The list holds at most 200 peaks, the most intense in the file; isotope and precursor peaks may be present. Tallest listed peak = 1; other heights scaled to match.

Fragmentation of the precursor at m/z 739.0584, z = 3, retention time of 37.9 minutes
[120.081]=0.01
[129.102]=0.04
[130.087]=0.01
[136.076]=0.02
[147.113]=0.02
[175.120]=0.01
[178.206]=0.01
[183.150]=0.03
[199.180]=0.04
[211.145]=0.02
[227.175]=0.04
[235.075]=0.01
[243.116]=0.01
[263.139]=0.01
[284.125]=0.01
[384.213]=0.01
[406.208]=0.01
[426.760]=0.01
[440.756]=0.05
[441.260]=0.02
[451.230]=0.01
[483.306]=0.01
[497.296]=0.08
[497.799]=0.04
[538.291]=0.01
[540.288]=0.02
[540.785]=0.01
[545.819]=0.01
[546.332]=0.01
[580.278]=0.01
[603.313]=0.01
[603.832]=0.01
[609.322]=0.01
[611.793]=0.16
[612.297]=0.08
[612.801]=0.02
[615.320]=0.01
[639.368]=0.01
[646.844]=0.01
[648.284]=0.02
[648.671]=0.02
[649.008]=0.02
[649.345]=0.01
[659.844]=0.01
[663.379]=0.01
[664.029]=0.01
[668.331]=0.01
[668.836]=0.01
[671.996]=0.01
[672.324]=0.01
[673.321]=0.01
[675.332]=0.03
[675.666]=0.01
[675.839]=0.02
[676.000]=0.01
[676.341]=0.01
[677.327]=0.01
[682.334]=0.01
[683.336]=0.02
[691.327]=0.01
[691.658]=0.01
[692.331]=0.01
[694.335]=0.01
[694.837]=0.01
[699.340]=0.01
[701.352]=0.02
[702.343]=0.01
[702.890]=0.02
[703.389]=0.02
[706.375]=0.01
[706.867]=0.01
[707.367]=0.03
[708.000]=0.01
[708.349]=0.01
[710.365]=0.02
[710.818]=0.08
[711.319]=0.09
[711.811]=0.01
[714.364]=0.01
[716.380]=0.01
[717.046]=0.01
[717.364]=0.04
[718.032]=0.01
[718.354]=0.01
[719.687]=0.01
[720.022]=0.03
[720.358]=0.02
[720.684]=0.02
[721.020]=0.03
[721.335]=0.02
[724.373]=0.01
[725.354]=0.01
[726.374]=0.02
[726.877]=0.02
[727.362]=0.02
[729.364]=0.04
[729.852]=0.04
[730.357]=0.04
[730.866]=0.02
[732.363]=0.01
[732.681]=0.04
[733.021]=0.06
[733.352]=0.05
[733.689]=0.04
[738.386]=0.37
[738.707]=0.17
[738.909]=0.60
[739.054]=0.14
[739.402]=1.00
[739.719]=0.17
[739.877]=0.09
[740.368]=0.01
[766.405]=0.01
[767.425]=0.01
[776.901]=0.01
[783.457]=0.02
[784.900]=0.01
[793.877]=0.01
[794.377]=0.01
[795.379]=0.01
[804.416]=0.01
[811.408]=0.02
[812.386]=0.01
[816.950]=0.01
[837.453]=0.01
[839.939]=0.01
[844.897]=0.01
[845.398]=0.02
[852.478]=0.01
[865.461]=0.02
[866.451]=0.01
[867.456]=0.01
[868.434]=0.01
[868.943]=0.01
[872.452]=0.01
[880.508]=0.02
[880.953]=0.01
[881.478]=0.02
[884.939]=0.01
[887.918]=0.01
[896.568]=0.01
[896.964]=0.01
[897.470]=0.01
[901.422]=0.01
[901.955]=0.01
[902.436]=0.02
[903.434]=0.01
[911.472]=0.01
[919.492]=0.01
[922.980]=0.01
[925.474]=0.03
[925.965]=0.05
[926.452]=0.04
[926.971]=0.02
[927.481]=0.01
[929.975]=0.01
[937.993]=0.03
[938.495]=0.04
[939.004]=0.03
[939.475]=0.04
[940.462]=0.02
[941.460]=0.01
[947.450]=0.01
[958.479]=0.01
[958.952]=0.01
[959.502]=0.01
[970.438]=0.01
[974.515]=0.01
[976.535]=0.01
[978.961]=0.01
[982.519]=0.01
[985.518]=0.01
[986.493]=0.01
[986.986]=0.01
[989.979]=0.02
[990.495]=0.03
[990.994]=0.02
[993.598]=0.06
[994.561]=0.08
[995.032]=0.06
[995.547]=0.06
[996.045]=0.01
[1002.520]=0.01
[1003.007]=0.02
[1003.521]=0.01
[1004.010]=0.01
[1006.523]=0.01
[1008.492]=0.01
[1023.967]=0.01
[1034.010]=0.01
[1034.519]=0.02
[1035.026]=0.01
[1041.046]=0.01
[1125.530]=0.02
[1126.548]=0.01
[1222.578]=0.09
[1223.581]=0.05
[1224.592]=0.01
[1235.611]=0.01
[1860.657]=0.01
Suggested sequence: PLKYGHALLPGEGAAMAEYVK
Conf.: 0.99
Molecular formula: C102H159N25O28S
Error: +1.2 ppm
Matched intensity: 17%
Backbone bonds with an ion: 11 of 20
Ion assignments: 147.113 y1; 538.291 y4; 609.322 y5; 811.408 y7; 406.208 y7²⁺; 939.475 y9; 1125.530 y11; 1222.578 y12; 611.793 y12²⁺; 668.331 y13²⁺; 1003.007 y19²⁺; 211.145 b2; 767.425 b7; 384.213 b7²⁺; 880.508 b8; 440.756 b8²⁺; 993.598 b9; 497.296 b9²⁺; 545.819 b10²⁺; 702.890 b14²⁺; 985.518 b19²⁺; 129.102 y1-H2O; 130.087 y1-NH3; 716.380 y14-NH3²⁺; 929.975 y18-H2O²⁺; 183.150 a2; 284.125 internal-PGE; 136.076 immonium Y; 441.260 b8²⁺ M+1; 497.799 b9²⁺ M+1; 612.297 y12²⁺ M+1; 612.801 y12²⁺ M+2; 668.836 y13²⁺ M+1; 703.389 b14²⁺ M+1; 1223.581 y12 M+1; 1224.592 y12 M+2

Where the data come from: Experimental condition: run type: standard. Fragmentation type: HCD. These are synthetic peptides, not a digest.